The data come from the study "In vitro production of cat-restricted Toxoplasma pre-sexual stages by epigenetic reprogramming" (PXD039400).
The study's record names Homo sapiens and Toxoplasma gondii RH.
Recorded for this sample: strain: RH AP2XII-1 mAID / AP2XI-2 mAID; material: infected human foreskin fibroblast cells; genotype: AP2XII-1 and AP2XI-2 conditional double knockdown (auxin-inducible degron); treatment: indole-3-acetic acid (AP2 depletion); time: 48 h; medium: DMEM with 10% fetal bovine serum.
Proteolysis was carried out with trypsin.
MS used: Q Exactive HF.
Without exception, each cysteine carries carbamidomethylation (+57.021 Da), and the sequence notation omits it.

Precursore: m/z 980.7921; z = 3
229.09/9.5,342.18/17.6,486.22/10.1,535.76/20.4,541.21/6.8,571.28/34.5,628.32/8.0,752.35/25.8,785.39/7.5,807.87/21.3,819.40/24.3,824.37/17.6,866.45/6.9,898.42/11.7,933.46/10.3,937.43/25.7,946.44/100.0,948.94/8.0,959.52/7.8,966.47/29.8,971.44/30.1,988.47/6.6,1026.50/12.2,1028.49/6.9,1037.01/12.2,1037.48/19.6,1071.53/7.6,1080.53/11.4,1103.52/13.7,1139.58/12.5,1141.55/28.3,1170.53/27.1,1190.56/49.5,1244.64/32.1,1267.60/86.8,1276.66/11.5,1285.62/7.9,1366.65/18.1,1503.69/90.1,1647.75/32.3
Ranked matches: {"NNLFIGQFDPFGSPTDSHFGSGNLSER": "fairly confident, 90%"}
PTMs: none
Chemical formula: C130H186N36O43
Monoisotopic mass: 2939.3474 Da
Error: +2.4 ppm
Explained intensity: 47%
Cleavages seen: 9 of 26
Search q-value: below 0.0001
Measured neutral mass: 2939.354 Da
Peaks accounted for: 819.40 -> y8, 966.47 -> y9 +F, 1103.52 -> y10 +H, 1190.56 -> y11 +S, 1503.69 -> y14 +PTD, 752.35 -> y14^2+, 1647.75 -> y16 +GS, 824.37 -> y16^2+, 946.44 -> y18^2+ +PF, 229.09 -> b2 +NN, 342.18 -> b3 +L, 937.43 -> y18-H2O^2+